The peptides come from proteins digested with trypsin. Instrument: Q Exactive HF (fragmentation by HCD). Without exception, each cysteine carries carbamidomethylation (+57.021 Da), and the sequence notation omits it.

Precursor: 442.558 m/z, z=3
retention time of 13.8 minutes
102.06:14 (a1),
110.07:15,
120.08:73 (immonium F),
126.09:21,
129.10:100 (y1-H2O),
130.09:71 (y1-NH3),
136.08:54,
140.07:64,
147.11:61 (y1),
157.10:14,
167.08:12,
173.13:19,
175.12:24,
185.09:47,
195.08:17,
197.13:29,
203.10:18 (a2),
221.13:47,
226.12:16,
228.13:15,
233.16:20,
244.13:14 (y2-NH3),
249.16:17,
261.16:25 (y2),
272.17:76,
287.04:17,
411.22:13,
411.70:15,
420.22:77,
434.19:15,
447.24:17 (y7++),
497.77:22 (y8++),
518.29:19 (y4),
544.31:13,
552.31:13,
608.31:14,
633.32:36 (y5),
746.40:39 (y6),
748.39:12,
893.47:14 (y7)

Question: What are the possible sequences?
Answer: ETTTFLDKENK
Estimated confidence: 99%

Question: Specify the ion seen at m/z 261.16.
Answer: The signal at m/z 261.16 corresponds to y2, namely the last 2 residues (NK), charge 1+.

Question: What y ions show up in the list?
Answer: y1, y2, y4, y5, y6, y7 and y8.